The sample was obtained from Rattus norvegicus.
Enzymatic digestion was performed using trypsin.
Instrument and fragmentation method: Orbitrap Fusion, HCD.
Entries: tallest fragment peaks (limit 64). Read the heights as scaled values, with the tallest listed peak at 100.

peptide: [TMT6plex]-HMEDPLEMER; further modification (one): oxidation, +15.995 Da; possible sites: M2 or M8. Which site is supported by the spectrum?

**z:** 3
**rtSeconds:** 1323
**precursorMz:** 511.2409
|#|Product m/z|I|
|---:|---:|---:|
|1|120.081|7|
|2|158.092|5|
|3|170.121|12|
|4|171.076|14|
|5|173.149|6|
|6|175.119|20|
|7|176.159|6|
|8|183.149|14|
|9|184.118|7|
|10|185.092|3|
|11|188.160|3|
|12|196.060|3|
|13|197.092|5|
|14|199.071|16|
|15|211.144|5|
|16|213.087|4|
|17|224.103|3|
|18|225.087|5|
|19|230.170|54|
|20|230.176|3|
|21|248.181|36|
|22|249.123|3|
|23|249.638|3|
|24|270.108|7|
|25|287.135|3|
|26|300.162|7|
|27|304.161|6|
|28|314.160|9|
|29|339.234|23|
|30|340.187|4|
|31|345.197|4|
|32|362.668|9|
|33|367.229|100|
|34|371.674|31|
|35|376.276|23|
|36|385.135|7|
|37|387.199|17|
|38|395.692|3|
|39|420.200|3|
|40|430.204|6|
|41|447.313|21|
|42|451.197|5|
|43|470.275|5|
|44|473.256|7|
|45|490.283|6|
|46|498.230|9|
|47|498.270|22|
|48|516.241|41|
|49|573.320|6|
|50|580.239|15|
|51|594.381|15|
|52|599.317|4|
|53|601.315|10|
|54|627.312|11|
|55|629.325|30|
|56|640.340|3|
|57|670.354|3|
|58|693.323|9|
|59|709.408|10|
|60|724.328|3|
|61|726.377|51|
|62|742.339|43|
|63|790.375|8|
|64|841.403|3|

The site is M8, and the peptide is written [TMT6plex]-HMEDPLEM[Oxidation]ER. There is a fit between b4++ at 371.674, b2+ at 498.270 and b4+ at 742.339 and M8, and none between b4++ at 371.674, b2+ at 498.270 and b4+ at 742.339 and M2.

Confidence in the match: 99%
Peak assignments: 175.119 (y1+), 304.161 (y2+), 451.197 (y3+), 580.239 (y4+), 693.323 (y5+), 790.375 (y6+), 395.692 (y6++), 367.229 (b1+), 184.118 (b1++), 498.270 (b2+), 249.638 (b2++), 627.312 (b3+), 314.160 (b3++), 742.339 (b4+), 371.674 (b4++), 420.200 (b5++), 158.092 (y1-NH3+), 287.135 (y2-NH3+), 387.199 (y3-CH4SO+), 516.241 (y4-CH4SO+), 629.325 (y5-CH4SO+), 726.377 (y6-CH4SO+), 841.403 (y7-CH4SO+), 724.328 (b4-H2O+), 362.668 (b4-H2O++), 339.234 (a1+), 470.275 (a2+), 599.317 (a3+), 183.149 (internal-PL-CO), 185.092 (internal-DP-CO), 211.144 (internal-PL), 213.087 (internal-DP), 340.187 (internal-PLE), 230.170 (whole tag)